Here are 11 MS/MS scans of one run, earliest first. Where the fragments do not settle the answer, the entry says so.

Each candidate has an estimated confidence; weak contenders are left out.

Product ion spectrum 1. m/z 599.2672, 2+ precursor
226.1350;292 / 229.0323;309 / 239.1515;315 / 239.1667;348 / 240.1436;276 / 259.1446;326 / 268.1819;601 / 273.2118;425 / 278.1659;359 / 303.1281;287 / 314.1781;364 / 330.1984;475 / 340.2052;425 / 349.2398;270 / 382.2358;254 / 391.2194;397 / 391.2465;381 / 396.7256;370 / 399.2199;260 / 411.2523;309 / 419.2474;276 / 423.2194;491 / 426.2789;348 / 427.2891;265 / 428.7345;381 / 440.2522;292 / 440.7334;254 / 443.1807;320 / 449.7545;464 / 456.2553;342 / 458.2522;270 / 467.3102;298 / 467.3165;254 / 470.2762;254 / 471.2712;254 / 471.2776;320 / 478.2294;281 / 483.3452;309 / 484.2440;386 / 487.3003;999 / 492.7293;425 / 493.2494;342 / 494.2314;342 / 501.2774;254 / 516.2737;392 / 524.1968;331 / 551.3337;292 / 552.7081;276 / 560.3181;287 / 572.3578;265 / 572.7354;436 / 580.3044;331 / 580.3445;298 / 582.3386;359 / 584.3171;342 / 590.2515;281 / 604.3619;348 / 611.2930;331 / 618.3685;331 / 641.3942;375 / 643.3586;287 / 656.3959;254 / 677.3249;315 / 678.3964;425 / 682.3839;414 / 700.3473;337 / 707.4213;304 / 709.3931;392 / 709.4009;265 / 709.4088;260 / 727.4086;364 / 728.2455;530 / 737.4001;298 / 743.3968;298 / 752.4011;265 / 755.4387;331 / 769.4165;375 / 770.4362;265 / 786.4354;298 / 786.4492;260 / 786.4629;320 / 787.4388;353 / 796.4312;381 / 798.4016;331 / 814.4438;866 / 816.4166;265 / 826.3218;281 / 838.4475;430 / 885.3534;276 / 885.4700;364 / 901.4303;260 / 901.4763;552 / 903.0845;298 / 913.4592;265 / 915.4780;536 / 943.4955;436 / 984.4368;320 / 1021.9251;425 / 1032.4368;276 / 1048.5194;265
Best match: DVVRKESESC[+45.9877] (90%)
Interpreted peaks: 728.2455 (y6), 470.2762 (b4), 727.4086 (b6), 814.4438 (b7), 943.4955 (b8), 709.4009 (b6-H2O), 796.4312 (b7-H2O), 786.4492 (a7), 590.2515 (precursor-H2O++)

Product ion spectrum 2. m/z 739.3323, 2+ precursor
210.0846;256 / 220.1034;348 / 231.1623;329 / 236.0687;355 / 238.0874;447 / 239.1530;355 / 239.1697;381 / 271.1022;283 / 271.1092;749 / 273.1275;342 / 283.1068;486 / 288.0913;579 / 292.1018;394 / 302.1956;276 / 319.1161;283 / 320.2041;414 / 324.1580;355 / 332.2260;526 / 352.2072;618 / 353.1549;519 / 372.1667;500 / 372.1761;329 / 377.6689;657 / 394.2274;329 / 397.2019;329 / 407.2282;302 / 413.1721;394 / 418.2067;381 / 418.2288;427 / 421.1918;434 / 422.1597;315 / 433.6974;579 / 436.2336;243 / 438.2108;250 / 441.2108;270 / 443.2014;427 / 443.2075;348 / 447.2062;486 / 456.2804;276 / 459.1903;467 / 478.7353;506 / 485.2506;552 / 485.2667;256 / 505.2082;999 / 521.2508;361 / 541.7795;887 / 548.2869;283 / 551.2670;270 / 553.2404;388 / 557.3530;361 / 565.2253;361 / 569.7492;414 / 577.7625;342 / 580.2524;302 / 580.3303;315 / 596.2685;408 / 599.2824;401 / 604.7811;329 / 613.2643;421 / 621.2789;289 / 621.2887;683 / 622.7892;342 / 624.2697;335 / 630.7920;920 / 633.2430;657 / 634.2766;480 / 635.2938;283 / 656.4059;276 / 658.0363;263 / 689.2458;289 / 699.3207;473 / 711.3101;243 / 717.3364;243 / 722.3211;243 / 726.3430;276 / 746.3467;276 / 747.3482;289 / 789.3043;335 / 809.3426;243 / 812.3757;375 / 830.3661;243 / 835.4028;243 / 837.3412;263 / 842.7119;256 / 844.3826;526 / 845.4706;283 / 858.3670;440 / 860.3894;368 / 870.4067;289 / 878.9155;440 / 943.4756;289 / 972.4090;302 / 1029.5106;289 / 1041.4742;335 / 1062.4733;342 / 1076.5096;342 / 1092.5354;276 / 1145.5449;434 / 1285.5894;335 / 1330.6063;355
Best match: DDGKAHFSISNSAE (90%)
Molecular formula: C61H92N18O25
Bonds covered: 4 of 13
Interpreted peaks: 1062.4733 (y10), 624.2697 (b6), 858.3670 (b8), 1330.6063 (b13), 1041.4742 (b10-NH3), 577.7625 (b11-H2O++), 621.2789 (b12-H2O++)

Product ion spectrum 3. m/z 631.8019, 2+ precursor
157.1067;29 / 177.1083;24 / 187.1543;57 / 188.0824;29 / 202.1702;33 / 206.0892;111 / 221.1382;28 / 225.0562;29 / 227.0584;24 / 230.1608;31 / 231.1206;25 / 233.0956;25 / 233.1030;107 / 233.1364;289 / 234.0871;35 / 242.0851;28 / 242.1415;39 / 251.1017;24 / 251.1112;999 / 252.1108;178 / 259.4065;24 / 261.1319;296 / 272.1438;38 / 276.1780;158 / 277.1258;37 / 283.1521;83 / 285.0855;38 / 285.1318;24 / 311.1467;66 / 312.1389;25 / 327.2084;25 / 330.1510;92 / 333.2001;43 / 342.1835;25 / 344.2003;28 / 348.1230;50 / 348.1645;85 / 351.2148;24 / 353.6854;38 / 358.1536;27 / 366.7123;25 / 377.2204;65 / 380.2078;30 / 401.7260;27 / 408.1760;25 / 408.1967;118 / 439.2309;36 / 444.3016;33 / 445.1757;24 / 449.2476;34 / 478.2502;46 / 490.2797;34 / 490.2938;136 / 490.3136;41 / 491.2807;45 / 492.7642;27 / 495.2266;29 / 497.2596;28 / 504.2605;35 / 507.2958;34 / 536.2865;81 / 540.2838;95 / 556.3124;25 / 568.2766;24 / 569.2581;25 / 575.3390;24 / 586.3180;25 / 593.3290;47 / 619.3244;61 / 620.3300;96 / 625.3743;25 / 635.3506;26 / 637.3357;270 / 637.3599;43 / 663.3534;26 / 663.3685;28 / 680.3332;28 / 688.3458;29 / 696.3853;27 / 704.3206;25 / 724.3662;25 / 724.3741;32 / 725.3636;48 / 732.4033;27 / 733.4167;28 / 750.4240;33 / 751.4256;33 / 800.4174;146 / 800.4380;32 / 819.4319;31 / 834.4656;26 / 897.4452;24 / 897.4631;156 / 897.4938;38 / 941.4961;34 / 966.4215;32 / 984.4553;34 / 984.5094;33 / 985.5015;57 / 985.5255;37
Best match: DYSPYFKTIE (90%)
Molecular formula: C60H83N11O19
Bonds covered: 5 of 9
Interpreted peaks: 490.2938 (y4), 637.3599 (y5), 800.4174 (y6), 897.4631 (y7), 449.2476 (y7++), 984.5094 (y8), 492.7642 (y8++), 620.3300 (y5-NH3), 348.1230 (b3-H2O), 445.1757 (b4-H2O), 984.4553 (b8-H2O), 251.1017 (a2)

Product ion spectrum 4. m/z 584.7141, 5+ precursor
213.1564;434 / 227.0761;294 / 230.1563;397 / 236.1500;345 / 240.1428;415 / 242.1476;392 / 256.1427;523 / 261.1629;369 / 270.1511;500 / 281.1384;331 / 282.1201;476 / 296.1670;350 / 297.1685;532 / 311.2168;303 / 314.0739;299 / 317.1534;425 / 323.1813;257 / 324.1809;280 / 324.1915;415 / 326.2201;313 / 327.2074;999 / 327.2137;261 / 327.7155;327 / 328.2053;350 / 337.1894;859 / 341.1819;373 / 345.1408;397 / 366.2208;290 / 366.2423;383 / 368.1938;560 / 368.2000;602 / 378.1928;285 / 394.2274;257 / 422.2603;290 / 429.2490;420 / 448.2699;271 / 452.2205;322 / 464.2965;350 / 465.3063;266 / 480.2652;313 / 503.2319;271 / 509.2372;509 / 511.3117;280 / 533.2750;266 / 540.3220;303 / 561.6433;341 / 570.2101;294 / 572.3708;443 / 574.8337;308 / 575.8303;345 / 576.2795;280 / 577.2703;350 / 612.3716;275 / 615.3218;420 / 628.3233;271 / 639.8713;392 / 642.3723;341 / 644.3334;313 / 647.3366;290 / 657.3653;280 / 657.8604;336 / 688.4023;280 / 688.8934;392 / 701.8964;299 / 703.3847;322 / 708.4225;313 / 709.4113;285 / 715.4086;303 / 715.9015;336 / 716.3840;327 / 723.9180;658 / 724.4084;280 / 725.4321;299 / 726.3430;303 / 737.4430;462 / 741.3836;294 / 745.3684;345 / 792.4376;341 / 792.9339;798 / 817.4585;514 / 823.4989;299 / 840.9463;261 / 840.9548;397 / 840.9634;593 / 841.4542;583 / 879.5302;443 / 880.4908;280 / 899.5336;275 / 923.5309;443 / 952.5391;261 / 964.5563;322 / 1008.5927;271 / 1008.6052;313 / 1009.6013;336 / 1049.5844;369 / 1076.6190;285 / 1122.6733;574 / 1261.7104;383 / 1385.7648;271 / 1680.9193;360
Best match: DQTKAQAAAPASVPAQAPKRTQAPTKASE (60%)
Interpreted peaks: 657.3653 (y12++), 792.4376 (y15++), 1680.9193 (y16), 840.9548 (y16++), 345.1408 (b3), 726.3430 (b7-NH3), 841.4542 (y16++ isotope)

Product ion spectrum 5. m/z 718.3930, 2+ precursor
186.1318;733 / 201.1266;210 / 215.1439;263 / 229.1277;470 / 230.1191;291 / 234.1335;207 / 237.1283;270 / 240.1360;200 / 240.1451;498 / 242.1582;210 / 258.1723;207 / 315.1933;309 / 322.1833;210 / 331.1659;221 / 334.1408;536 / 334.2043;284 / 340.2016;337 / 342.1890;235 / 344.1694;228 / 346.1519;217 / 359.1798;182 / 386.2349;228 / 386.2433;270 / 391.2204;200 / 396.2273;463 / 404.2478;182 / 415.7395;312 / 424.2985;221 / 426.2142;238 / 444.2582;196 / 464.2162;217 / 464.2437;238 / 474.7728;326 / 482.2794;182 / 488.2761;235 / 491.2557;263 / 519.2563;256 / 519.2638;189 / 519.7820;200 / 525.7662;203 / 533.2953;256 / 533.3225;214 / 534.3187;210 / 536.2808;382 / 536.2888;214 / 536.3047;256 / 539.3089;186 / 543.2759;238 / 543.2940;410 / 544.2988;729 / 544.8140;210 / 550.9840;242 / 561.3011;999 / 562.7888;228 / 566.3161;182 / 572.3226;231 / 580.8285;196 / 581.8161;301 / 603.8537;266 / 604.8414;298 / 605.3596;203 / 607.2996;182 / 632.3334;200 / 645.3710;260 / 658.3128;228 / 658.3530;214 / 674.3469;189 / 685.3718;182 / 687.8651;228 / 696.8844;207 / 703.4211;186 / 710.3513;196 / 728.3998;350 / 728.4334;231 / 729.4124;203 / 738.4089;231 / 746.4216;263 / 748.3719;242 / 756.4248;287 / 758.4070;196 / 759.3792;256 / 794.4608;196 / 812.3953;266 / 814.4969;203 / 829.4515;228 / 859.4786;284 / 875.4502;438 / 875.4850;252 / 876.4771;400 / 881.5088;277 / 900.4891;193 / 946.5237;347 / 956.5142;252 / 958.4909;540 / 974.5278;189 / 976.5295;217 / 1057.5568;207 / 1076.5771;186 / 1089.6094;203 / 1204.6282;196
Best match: DLGKFGEKVTQLT (90%)
Molecular formula: C64H106N16O21
Bonds covered: 3 of 12
Interpreted peaks: 875.4850 (y8), 561.3011 (b5), 875.4502 (b8), 974.5278 (b9), 544.2988 (y5-NH3), 396.2273 (b4-H2O), 543.2940 (b5-H2O), 956.5142 (b9-H2O), 1057.5568 (b10-H2O), 201.1266 (a2)

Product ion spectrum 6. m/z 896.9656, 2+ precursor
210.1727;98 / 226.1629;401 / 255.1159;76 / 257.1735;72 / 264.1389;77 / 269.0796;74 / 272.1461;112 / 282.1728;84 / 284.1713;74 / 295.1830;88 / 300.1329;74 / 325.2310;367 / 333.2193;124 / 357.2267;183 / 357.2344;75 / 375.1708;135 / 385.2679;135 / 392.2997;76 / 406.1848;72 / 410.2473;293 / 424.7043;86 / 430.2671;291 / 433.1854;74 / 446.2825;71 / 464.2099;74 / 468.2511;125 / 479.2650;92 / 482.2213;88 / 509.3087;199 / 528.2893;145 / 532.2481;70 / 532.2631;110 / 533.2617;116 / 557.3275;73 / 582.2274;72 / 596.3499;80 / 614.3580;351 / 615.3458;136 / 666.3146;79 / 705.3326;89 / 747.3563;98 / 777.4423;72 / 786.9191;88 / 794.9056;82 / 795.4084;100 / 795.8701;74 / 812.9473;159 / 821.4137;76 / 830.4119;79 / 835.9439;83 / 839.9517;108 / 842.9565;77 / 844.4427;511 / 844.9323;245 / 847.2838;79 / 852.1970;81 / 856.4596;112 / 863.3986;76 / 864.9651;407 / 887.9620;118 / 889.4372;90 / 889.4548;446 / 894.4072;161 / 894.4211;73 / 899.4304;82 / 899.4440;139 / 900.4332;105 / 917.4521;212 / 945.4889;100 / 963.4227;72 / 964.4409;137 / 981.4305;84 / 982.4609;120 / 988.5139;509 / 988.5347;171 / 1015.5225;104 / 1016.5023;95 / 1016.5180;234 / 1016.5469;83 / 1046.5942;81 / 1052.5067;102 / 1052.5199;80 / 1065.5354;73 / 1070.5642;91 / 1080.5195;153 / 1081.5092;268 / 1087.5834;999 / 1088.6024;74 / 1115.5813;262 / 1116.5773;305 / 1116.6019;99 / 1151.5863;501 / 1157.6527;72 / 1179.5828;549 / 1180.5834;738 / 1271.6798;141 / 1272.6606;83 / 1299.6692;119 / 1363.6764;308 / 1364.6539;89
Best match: DRIM[Oxidation]NTFSVVPSPKVS (99%)
Molecular formula: C78H129N21O25S
Bonds covered: 10 of 15
Interpreted peaks: 333.2193 (y3), 430.2671 (y4), 614.3580 (y6), 1046.5942 (y10), 532.2481 (b4), 747.3563 (b6), 894.4072 (b7), 981.4305 (b8), 1080.5195 (b9), 1179.5828 (b10), 1363.6764 (b12), 794.9056 (b14++), 844.4427 (b15++), 596.3499 (y6-H2O), 830.4119 (b7-CH4SO), 917.4521 (b8-CH4SO), 963.4227 (b8-H2O), 482.2213 (b8-H2O++), 1016.5180 (b9-CH4SO), 1115.5813 (b10-CH4SO), 1299.6692 (b12-CH4SO), 835.9439 (b15-NH3++), 357.2267 (a3), 1052.5199 (a9), 1151.5863 (a10), 864.9651 (precursor-CH4SO++), 887.9620 (precursor-H2O++), 375.1708 (IM[Oxidation]N internal), 509.3087 (PSPKV internal), 795.4084 (b14++ isotope), 1116.5773 (b10-CH4SO isotope), 1180.5834 (b10 isotope)

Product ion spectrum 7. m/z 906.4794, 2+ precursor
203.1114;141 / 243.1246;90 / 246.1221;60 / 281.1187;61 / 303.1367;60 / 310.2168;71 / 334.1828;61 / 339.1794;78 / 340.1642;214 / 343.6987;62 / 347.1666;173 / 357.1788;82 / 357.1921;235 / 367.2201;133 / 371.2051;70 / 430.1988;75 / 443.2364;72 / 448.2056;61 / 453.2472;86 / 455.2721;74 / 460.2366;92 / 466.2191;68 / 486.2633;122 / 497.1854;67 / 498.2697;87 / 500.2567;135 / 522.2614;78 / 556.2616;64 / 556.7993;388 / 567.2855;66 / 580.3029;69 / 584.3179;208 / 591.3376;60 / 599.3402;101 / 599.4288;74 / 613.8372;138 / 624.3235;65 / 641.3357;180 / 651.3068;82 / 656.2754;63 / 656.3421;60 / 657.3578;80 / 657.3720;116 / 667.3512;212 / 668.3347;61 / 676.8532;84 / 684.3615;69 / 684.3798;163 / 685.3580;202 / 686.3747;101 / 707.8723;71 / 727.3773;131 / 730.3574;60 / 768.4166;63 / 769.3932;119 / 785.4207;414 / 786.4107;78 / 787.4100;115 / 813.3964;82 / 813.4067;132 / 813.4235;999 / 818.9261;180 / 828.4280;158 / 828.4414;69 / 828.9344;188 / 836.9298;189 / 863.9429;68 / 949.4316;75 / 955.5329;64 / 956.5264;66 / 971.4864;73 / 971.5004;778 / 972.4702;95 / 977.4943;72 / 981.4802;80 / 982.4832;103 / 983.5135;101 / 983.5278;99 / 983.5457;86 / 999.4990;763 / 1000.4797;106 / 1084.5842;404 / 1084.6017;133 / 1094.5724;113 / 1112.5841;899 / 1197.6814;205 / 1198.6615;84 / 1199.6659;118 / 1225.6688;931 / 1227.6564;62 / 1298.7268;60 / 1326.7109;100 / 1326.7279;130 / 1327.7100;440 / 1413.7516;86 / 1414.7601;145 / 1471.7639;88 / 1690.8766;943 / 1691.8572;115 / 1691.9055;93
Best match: DGILSERGKALVSGVSSH (90%)
Molecular formula: C76H130N24O27
Bonds covered: 8 of 17
Interpreted peaks: 785.4207 (y8), 1197.6814 (y12), 599.3402 (y12++), 1326.7109 (y13), 1413.7516 (y14), 486.2633 (b5), 828.4280 (b8), 956.5264 (b9), 1326.7279 (b13), 828.9344 (b17++), 1414.7601 (y14 isotope)

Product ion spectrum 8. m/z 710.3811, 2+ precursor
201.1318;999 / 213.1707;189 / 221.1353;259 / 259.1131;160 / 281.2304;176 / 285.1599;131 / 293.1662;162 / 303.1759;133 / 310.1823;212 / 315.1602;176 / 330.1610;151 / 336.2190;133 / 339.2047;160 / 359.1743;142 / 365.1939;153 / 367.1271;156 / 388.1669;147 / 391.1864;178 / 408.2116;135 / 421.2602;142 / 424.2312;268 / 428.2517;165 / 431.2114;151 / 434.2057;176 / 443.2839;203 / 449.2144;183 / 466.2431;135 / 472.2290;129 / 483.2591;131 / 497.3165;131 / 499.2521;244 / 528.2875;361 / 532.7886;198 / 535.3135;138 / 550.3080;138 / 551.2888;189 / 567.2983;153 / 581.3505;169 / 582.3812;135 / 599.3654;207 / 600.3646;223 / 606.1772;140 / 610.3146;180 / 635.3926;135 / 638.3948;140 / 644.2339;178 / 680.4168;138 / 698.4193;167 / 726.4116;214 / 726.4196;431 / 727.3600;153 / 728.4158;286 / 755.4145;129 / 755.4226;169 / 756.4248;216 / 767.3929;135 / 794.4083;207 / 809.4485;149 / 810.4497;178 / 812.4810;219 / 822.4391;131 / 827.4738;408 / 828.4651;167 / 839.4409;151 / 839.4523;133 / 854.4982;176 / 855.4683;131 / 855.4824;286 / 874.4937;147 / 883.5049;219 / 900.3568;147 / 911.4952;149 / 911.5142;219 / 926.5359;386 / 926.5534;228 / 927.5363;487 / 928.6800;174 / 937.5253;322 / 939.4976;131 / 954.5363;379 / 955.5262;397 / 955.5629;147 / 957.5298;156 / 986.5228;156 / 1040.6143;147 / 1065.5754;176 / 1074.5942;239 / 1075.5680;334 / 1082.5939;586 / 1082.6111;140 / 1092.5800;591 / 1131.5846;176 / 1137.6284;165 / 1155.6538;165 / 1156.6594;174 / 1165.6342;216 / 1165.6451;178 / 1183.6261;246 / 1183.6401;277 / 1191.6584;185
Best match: DIVNGLRSVQTFA (99%)
Molecular formula: C62H102N18O20
Bonds covered: 7 of 12
Interpreted peaks: 1092.5800 (y10), 1191.6584 (y11), 499.2521 (b5), 855.4683 (b8), 954.5363 (b9), 1082.5939 (b10), 1183.6401 (b11), 1065.5754 (b10-NH3), 1165.6342 (b11-H2O), 827.4738 (a8), 926.5359 (a9), 1155.6538 (a11), 1156.6594 (a11 isotope)

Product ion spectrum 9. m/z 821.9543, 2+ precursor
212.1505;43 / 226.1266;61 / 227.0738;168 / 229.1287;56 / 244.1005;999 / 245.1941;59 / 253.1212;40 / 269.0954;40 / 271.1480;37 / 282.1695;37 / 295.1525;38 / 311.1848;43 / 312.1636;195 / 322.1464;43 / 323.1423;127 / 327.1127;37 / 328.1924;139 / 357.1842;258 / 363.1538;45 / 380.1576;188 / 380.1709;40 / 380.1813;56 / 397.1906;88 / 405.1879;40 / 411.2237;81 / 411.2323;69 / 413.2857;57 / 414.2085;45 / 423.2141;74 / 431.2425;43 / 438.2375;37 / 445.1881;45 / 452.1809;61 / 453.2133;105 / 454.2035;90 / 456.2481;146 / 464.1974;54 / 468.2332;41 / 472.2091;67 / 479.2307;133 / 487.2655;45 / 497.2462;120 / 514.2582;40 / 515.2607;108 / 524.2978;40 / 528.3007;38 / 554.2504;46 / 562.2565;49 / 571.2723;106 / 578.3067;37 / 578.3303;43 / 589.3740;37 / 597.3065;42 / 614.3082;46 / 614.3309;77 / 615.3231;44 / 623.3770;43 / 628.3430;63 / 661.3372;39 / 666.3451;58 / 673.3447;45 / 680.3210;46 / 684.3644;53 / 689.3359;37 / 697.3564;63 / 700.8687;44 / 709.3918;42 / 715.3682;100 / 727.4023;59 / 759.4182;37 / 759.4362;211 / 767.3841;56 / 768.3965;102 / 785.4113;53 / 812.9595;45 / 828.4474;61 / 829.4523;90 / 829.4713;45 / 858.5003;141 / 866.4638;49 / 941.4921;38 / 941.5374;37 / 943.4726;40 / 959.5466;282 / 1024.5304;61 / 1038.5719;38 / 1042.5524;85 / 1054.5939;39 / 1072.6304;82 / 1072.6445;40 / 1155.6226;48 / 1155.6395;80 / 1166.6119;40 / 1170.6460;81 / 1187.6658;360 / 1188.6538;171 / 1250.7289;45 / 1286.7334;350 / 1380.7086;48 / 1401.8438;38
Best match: DQIVDLTVGNNKTLL (99%)
Molecular formula: C71H123N19O25
Bonds covered: 7 of 14
Interpreted peaks: 759.4362 (y7), 858.5003 (y8), 959.5466 (y9), 1072.6304 (y10), 1187.6658 (y11), 1286.7334 (y12), 456.2481 (b4), 571.2723 (b5), 684.3644 (b6), 785.4113 (b7), 941.4921 (b9), 941.5374 (y9-H2O), 528.3007 (y10-NH3++), 1170.6460 (y11-NH3), 438.2375 (b4-H2O), 554.2504 (b5-NH3), 666.3451 (b6-H2O), 767.3841 (b7-H2O), 866.4638 (b8-H2O), 1380.7086 (b13-H2O), 812.9595 (precursor-H2O++), 414.2085 (GNNK internal)

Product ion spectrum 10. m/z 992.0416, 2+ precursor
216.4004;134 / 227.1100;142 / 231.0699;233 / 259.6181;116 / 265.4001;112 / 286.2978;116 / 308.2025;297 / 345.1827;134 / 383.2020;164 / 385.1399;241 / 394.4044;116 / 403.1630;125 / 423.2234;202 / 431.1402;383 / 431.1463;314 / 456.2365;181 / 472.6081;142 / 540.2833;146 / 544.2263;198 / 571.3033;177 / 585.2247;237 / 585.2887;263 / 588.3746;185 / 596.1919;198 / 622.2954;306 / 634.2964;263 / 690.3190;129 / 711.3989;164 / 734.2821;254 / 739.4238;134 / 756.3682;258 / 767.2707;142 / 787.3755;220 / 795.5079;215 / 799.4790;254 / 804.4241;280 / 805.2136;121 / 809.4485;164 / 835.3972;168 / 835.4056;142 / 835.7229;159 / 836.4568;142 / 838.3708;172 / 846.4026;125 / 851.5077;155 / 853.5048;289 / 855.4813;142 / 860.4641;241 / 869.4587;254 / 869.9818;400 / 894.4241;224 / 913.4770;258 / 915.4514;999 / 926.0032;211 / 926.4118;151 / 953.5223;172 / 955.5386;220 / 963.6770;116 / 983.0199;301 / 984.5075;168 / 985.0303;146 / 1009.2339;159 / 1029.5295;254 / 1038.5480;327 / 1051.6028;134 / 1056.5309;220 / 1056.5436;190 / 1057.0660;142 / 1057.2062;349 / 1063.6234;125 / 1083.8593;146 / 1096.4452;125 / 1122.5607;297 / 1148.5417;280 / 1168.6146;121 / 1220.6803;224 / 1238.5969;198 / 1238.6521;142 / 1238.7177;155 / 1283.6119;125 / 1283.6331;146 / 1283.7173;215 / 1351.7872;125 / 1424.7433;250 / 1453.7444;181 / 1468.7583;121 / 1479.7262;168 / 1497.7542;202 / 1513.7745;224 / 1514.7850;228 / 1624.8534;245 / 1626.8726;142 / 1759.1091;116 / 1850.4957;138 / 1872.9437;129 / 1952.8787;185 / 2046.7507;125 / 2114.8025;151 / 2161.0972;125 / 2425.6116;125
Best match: DDAELATRALPELTKLLN (45%); or DDAELATRAIPELTKLLN (45%)
The sequence fits with Ile and with Leu.
Interpreted peaks, taking the likeliest candidate: 588.3746 (y5), 431.1402 (b4), 544.2263 (b5), 1056.5309 (b10), 1624.8534 (b15), 869.4587 (b16++), 926.0032 (b17++), 1351.7872 (y12-NH3), 926.4118 (b9-NH3), 1479.7262 (b14-NH3), 804.4241 (b15-NH3++), 860.4641 (b16-H2O++), 983.0199 (precursor-H2O++)

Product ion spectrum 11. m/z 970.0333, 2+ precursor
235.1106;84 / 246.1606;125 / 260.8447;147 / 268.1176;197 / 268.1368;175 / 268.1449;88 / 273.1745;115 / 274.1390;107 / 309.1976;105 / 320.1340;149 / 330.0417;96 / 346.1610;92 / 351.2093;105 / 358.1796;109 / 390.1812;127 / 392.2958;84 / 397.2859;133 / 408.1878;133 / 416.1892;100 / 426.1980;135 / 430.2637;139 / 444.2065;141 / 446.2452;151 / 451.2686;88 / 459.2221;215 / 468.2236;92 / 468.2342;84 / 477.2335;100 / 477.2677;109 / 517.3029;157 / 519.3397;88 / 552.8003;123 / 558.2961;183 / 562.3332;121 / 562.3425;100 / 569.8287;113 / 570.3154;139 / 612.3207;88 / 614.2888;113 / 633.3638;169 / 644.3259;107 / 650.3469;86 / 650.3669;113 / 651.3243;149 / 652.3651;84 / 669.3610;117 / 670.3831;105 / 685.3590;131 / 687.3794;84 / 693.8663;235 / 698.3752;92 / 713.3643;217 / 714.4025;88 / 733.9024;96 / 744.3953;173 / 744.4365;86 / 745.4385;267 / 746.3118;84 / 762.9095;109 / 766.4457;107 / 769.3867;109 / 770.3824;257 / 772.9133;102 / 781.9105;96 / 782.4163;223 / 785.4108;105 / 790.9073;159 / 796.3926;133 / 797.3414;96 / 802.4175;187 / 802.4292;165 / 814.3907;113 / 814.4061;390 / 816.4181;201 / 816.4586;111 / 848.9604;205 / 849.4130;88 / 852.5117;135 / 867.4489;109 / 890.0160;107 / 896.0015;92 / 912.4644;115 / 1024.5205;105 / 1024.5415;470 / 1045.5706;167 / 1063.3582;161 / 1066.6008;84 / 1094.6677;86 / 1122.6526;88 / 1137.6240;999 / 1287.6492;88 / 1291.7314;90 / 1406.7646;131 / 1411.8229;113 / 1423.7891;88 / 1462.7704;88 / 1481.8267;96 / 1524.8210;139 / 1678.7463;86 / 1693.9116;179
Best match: DFITVHTPLLPSTTGLLN (90%)
Molecular formula: C89H143N21O27
Bonds covered: 8 of 17
Interpreted peaks: 517.3029 (y5), 802.4292 (y8), 477.2335 (b4), 713.3643 (b6), 814.4061 (b7), 1024.5415 (b9), 1137.6240 (b10), 790.9073 (b15++), 1693.9116 (b16), 785.4108 (y8-NH3), 358.1796 (b3-H2O), 459.2221 (b4-H2O), 558.2961 (b5-H2O), 796.3926 (b7-H2O), 781.9105 (b15-H2O++), 235.1106 (a2), 444.2065 (PSTTG internal), 451.2686 (ITVH internal)

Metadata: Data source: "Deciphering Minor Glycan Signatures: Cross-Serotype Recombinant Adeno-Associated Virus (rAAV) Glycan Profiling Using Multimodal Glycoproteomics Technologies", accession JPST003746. Digested with Asp-N. Data were collected on timsTOF fleX MALDI-2.